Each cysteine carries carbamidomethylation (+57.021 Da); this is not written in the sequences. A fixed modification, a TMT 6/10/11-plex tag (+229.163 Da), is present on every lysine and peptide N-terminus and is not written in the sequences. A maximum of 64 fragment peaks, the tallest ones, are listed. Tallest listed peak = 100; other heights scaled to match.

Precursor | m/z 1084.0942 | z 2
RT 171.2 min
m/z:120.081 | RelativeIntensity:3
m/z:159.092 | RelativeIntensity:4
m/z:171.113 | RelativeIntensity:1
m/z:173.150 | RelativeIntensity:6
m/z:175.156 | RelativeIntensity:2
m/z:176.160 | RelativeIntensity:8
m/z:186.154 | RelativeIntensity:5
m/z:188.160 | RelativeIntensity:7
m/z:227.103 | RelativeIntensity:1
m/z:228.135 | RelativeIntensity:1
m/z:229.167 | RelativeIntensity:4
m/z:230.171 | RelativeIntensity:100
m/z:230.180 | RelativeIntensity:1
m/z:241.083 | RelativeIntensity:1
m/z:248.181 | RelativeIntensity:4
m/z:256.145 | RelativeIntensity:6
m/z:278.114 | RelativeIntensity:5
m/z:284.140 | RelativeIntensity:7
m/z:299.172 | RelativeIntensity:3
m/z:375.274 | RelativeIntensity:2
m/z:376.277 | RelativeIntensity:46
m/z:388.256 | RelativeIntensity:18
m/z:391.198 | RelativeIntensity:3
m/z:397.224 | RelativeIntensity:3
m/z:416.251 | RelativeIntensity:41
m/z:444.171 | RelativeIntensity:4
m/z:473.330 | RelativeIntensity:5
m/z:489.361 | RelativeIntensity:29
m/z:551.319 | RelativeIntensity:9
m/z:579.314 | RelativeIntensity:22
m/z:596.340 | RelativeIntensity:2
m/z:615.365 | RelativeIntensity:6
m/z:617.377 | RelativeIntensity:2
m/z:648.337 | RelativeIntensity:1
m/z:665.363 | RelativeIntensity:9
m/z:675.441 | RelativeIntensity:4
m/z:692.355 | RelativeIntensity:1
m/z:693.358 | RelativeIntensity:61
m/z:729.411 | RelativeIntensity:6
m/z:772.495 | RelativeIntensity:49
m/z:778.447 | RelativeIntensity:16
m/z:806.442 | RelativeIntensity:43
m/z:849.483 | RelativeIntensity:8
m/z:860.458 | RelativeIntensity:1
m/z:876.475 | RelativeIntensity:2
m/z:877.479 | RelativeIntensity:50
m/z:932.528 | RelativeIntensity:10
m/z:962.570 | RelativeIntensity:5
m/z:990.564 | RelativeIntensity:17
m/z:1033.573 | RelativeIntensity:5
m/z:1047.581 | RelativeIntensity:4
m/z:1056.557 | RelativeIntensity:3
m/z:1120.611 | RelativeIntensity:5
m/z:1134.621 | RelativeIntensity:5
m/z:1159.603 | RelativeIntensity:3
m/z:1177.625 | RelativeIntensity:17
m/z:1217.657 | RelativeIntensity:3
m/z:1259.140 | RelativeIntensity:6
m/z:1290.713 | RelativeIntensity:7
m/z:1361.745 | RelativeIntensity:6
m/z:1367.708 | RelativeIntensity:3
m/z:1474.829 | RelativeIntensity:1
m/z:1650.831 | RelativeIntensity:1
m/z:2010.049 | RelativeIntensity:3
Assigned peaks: immonium W (159.092); internal-IG (171.113); internal-NL (228.135); whole tag (230.171); internal-PW-CO (256.145); internal-YN (278.114); internal-PW (284.140); internal-NLA (299.172); y1 (376.277); a1 (388.256); internal-YNL (391.198); internal-PWL (397.224); b1 (416.251); internal-CPW (444.171); y2 (489.361); a2 (551.319); b2 (579.314); a3 (665.363); y3 (675.441); b3 (693.358); y11-NH3 2+ (729.411); y4 (772.495); a4 (778.447); b4 (806.442); a5 (849.483); b5-NH3 (860.458); y13 2+ (876.475); b5 (877.479); y5 (932.528); a6 (962.570); b6 (990.564); y6 (1033.573); b7 (1047.581); y7 (1120.611); b8 (1134.621); y8 (1177.625); b9-H2O (1217.657); y9 (1290.713); y10 (1361.745); y11 (1474.829)
Likeliest peptide: WYNLAIGSTCPWLK
How sure: secure
Chemical formula: C97[13C]8H157N21[15N]2O24S; Theoretical neutral mass: 2166.1702 Da; Precursor error: +1.7 ppm; Cleavages seen: 13 of 13; Protein match: Protein AMBP (AMBP, P02760); Species: Homo sapiens; Measured neutral mass: 2166.174 Da; Order taken from the database: none

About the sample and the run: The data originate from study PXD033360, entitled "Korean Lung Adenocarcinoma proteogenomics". The sample analysed here came from Homo sapiens. Sample conditions: material: lung tissue; clinical group: never-smoker lung adenocarcinoma without EGFR or ALK alteration; extract: tryptic peptides, high-pH reversed-phase fraction, global proteome; fraction: 6. Digest: trypsin. How were the spectra acquired? On Q Exactive, using HCD.